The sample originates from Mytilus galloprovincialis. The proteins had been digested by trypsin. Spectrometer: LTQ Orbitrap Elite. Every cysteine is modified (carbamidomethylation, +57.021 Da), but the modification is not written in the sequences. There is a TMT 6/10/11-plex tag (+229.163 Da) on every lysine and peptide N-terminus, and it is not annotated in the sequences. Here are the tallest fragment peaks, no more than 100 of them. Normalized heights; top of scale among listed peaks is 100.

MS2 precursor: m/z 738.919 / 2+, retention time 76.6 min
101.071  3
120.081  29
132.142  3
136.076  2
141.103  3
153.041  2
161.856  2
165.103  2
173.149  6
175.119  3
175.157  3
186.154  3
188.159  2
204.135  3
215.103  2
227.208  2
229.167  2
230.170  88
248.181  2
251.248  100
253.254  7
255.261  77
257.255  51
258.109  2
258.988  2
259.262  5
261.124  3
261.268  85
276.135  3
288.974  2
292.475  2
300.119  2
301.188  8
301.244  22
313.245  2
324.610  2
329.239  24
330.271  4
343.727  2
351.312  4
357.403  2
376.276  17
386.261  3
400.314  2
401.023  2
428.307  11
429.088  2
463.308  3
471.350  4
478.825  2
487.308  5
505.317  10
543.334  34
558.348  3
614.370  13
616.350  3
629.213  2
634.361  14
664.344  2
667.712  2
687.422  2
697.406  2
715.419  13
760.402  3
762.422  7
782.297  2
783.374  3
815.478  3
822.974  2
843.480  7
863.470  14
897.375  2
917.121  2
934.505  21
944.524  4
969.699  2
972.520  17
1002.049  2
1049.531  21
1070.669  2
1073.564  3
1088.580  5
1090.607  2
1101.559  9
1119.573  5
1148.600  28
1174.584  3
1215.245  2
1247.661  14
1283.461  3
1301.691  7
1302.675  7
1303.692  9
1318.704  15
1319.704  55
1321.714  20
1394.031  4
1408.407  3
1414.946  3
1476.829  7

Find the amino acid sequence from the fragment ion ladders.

In neutral form, the 2+ precursor at m/z 738.919 has a mass of 1475.823 Da.

y ladder, starting at 19.018 for water plus a proton, read from the C-terminus:
y1 376.276: +357.258 = K(+229.16)
y2 505.317: +129.041 = E
y3 634.361: +129.044 = E
y4 762.422: +128.061 = Q
y5 863.470: +101.048 = T
y6 934.505: +71.035 = A
y7 1049.531: +115.026 = D
y8 1148.600: +99.069 = V
Interval from the last y ion to the full peptide (MH+): 328.23 = V with the terminal +229.16

b ions read from the N-terminal end; the starting point is a proton (1.007):
b1 329.239: +328.232 = V with the terminal +229.16
b2 428.307: +99.068 = V
b3 543.334: +115.027 = D
b4 614.370: +71.036 = A
b5 715.419: +101.049 = T
b6 843.480: +128.061 = Q
b7 972.520: +129.040 = E
b8 1101.559: +129.039 = E
The last b ion falls 357.26 short of MH+ minus water, which corresponds to K(+229.16)

Assigned peptide VVDATQEEK, theoretical mass 1475.824 Da.

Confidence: high, 99%
Annotation:
- 230.170: intact tag
- 543.334: b3
- 1148.600: y8
- 329.239: b1
- 301.244: a1
- 934.505: y6
- 1049.531: y7
- 972.520: b7
- 376.276: y1
- 863.470: y5
- 634.361: y3
- 614.370: b4
- 715.419: b5
- 428.307: b2
- 505.317: y2
- 1101.559: b8
- 843.480: b6
- 1476.829: precursor
- 762.422: y4
- 487.308: y2-18
- 944.524: a7
- 815.478: a6
- 616.350: y3-18
- 1073.564: a8
- 101.071: imm Q
- 400.314: a2
- 687.422: a5
- 697.406: b5-18